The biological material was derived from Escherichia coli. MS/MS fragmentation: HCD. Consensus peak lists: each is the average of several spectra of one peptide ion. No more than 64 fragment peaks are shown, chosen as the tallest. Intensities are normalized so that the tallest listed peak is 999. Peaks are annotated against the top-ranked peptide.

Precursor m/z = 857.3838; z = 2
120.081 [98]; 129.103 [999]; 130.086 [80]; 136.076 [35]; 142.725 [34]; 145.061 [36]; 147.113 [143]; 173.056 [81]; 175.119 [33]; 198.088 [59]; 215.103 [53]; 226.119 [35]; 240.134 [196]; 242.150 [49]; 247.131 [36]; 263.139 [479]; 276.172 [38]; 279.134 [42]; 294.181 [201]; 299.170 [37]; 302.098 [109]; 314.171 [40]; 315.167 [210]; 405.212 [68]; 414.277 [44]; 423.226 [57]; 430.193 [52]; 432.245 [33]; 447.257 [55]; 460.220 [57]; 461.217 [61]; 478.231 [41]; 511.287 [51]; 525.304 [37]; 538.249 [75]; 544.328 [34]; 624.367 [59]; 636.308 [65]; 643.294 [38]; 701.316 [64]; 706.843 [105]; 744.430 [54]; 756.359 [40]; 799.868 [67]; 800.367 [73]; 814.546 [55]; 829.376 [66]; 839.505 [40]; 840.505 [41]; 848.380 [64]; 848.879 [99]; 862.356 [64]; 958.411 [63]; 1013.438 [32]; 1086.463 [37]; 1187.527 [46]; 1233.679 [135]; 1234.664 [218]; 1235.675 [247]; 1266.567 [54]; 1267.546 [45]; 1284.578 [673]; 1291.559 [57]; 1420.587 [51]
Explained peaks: 129.10: y1-H2O, 1284.58: y10, 315.17: int. GEK, 294.18: y2, 147.11: y1, 302.10: b3, 706.84: y11^2, 848.88: p-NH3^2, 120.08: imm F, 173.06: b2, 130.09: y1-NH3, 538.25: y4, 800.37: y13^2 iso1, 405.21: y3-H2O, 799.87: y13^2, 829.38: y6, 701.32: y5, 848.38: p-H2O^2, 958.41: y7, 423.23: y3, 1291.56: b11, 1266.57: y10-H2O, 430.19: b4, 1420.59: b12, 1187.53: y9, 1267.55: y10-NH3, 756.36: b7, 276.17: y2-H2O, 1086.46: y8, 145.06: a2, 136.08: imm Y
Match: N[+0.9840]GEKPTQEQYDEFK
ID confidence: very high, 99%
PTMs: deamidation on N1
Chemical formula: C74H108N18O29
Calculated monoisotopic mass: 1712.7530 Da
Matched intensity: 60%
Cleavages seen: 13 of 13
Protein: Citrate synthase (gltA, P0ABH7)
Organism: Escherichia coli
Order not shown by the fragments: none